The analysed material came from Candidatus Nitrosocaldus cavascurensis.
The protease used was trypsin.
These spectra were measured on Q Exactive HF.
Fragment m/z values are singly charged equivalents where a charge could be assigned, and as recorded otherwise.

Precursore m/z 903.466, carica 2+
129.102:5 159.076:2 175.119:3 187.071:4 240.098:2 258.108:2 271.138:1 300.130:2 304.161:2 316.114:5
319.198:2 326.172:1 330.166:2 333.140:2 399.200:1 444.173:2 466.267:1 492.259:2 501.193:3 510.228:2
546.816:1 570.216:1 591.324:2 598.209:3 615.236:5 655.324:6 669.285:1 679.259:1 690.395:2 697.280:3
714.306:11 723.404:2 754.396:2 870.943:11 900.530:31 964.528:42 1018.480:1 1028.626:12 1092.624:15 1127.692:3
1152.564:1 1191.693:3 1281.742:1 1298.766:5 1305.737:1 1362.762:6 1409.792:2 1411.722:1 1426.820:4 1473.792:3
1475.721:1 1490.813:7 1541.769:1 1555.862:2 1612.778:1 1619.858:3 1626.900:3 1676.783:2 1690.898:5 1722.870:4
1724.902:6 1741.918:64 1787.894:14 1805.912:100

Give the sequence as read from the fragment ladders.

The 2+ precursor at m/z 903.466 corresponds to a neutral mass of 1804.917 Da.

Beginning at water plus a proton (19.018), read the y ions from the C-terminus:
y1 175.119: +156.101 = R
y 492.259: +317.140 = residues left unassigned
y 655.324: +163.065 = Y
y 754.396: +99.072 = V
y 964.528: +210.132 = a gap that may be L/I + P (this step gives no order)
y 1092.624: +128.096 = K
y 1191.693: +99.069 = V
y 1305.737: +114.044 = N
y 1362.762: +57.025 = G
y 1490.813: +128.051 = Q
y 1619.858: +129.045 = E
y 1690.898: +71.040 = A
From the last y ion up to MH+: 115.03 = D

b ladder as read from the N-terminus, with a proton (1.007) as the base:
b 187.071: +186.064 = a gap that may be W, or A + D, or E + G (this step gives no order)
b 316.114: +129.043 = E
b 444.173: +128.059 = Q
b 501.193: +57.020 = G
b 615.236: +114.043 = N
b 714.306: +99.070 = V

Reading, N- to C-terminus: DAEQGNVK{210.132}VY{317.140}R (unresolved stretches are given as masses).

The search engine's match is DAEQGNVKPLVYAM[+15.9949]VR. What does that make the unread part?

Gap 210.132 -> PL (210.137)
Gap 317.140 -> AM[+15.9949]V (317.141)
Calculated mass 1804.914 Da; observed 1804.917 Da.

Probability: 99%
Ions assigned:
ion	m/z
a2	159.08
y1	175.12
b2	187.07
int(GNV)	271.14
int(QGN)	300.13
b3	316.11
int(QGNV)	399.20
b4	444.17
y4	492.26
b5	501.19
y9^2	546.82
y5-64	591.32
b6-17	598.21
b6	615.24
y5	655.32
y6-64	690.40
b7-17	697.28
b7	714.31
y6	754.40
y8-64	900.53
y8	964.53
y9-64	1028.63
y9	1092.62
y10-64	1127.69
y10	1191.69
y12-64	1298.77
y11	1305.74
y12	1362.76
y13-64	1426.82
y13-17	1473.79
y13	1490.81
y14-64	1555.86
y14	1619.86
y15-64	1626.90
y15	1690.90
prec	1805.91